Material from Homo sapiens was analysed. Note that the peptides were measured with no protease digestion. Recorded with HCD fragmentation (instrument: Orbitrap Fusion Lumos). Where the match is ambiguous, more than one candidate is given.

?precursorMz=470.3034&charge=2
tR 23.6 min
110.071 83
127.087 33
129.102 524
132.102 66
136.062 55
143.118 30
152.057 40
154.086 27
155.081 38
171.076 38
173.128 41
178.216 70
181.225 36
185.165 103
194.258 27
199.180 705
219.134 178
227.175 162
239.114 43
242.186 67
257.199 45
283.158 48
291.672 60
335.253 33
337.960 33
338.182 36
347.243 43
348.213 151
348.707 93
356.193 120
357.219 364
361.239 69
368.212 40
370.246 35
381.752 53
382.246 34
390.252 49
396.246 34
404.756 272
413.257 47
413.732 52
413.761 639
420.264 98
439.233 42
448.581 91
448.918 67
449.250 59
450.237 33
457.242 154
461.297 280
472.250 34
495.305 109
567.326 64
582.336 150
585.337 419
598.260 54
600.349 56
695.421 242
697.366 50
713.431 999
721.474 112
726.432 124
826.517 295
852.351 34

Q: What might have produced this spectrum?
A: LLKKTHSL
Match confidence: 99%

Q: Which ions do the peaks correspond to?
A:
- Imm-H, 110.071
- y1, 132.102
- a2, 199.180
- y2, 219.134
- b2, 227.175
- int. TH, 239.114
- b4^2+, 242.186
- int. KK, 257.199
- y3-H2O, 338.182
- y6-H2O^2+, 348.213
- y6-NH3^2+, 348.707
- y3, 356.193
- y6^2+, 357.219
- b6^2+, 361.239
- b7-NH3^2+, 396.246
- b7^2+, 404.756
- y7^2+, 413.761
- y4-H2O, 439.233
- y4, 457.242
- parent-H2O^2+, 461.297
- int. KKTH, 495.305
- y5-H2O, 567.326
- y5, 585.337
- y6-H2O, 695.421
- y6, 713.431
- b6, 721.474
- y7, 826.517

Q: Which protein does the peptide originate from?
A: Apolipoprotein C-IV (APOC4, P55056), residues 108 to 115.

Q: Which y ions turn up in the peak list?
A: y1, y2, y3, y4, y5, y6 and y7.

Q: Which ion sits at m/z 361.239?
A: m/z: 361.239 | Ion: b6^2+ | Description: the first 6 residues (LLKKTH), charge 2+